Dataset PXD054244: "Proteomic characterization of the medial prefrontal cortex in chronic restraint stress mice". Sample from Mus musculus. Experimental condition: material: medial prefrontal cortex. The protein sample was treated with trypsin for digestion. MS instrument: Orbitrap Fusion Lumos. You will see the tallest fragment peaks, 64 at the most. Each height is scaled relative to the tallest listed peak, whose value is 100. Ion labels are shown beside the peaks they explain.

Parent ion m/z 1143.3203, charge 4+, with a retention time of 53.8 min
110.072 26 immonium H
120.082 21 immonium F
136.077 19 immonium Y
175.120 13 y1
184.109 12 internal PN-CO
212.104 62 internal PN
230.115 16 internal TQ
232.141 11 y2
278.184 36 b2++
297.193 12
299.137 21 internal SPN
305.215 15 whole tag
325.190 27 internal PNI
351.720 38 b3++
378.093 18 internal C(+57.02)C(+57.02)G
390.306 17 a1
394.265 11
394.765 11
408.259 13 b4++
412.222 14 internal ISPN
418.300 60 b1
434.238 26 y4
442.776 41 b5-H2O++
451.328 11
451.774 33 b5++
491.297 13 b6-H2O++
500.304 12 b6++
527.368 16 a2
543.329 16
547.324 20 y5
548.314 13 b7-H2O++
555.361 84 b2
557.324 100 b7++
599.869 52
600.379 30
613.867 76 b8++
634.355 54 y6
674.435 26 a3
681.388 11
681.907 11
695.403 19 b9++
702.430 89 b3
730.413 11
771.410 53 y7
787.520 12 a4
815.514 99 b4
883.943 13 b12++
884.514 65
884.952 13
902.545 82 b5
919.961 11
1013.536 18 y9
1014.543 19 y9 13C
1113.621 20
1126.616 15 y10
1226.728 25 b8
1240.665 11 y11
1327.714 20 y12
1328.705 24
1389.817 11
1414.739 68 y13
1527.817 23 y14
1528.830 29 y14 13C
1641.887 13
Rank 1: (+304.21)-IHFISPNIYC(+57.02)C(+57.02)GAGTAADTDMTTQLISSNLELHSLTTGR (99%)
Molecular formula: C189[13C]7H314N52[15N]2O65S3; Monoisotopic mass: 4569.2263 Da; Backbone bonds with an ion: 22 of 38; Protein match: Proteasome subunit beta type-7 (Psmb7, P70195); Residues: 77-115